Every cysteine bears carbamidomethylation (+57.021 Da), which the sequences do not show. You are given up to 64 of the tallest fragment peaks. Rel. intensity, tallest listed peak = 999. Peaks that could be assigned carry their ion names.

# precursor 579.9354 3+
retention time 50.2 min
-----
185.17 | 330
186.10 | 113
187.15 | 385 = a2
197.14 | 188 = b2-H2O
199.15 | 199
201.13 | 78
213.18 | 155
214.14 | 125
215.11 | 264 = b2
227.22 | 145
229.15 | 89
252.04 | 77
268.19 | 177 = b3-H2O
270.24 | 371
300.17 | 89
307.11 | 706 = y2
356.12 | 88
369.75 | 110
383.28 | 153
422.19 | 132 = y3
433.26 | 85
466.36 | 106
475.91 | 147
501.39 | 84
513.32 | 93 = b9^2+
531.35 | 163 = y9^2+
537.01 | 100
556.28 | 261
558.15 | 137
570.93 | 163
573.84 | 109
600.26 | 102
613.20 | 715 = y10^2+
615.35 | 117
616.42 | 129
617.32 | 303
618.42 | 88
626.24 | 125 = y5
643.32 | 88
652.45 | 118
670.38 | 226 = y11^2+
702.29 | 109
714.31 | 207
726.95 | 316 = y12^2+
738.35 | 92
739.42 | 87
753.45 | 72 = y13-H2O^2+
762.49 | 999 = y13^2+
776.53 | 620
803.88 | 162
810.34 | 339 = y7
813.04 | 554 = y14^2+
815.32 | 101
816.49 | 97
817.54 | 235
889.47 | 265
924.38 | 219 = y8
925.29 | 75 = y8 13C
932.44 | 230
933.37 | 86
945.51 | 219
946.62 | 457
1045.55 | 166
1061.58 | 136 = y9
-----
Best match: LTALDYHNPSGFN(+0.98)CK
Estimated confidence: almost certain
Modified residues: deamidation on N13
Theoretical neutral mass: 1736.7828 Da
Error: +0.9 ppm
Share of listed intensity explained: 44%
Cleavages seen: 12 of 14
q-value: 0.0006
From protein: RNA transcription, translation and transport factor protein (RTRAF, Q9CQE8)
Measured neutral mass: 1736.784 Da

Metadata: Material from Mus musculus was analysed. Sample details: material: oncogene-expressing (E1A, HRas G12V) mouse embryonic fibroblasts; genotype: control shRNA (Renilla); medium: DMEM with 10% FBS. The protein sample was treated with trypsin for digestion. Run on Orbitrap Eclipse, fragmented with HCD. Fragments were measured at unit resolution, so match them within 0.5 m/z.